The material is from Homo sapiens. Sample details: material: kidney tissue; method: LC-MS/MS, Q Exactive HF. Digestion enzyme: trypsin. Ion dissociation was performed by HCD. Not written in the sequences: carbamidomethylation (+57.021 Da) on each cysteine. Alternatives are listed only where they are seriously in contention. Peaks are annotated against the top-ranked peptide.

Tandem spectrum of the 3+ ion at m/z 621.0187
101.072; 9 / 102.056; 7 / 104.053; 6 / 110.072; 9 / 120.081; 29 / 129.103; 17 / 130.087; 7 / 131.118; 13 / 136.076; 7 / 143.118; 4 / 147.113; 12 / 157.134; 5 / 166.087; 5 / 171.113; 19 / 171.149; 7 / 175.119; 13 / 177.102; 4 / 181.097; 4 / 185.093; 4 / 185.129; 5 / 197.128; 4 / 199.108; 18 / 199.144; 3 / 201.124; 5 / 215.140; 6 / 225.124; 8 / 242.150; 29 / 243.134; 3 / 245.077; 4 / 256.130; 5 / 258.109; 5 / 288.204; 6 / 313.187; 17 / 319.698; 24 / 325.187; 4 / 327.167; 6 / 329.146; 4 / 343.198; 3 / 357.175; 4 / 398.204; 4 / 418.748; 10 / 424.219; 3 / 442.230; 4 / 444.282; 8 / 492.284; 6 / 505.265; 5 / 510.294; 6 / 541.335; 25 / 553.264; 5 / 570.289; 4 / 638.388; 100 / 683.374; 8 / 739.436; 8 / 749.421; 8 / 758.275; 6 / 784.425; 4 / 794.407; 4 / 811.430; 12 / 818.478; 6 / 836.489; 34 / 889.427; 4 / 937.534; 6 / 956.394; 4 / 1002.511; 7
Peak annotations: Q immonium at 101.07; E immonium at 102.06; y1-H2O at 129.10; y1-NH3 at 130.09; int GL-CO at 143.12; y1 at 147.11; int AL-CO at 157.13; int GL at 171.11; int TP-H2O at 181.10; int PS at 185.09; int AL at 185.13; int LT-H2O at 197.13; int TP at 199.11; int SL at 201.12; int LT at 215.14; b2-NH3 at 225.12; b2 at 242.15; int QE at 258.11; b3 at 313.19; y6 2+ at 319.70; int QEA at 329.15; int AGLT at 343.20; y8 2+ at 418.75; int ALQE at 442.23; y4 at 444.28; int PPPSL at 492.28; y5 at 541.34; y6 at 638.39; b6 at 683.37; y7 at 739.44; b8-NH3 at 794.41; b8 at 811.43; y8-H2O at 818.48; y8 at 836.49; y9 at 937.53
First choice: LQALQEAGLTPTPPPSLK
Match confidence: 99%
Alternatives: none
PTMs: none
Molecular formula: C84H141N21O26
Monoisotopic mass: 1860.0357 Da
Backbone bonds with an ion: 11 of 17
Protein: Sorting nexin-21 (SNX21, Q969T3)
Neutral mass: 1860.034 Da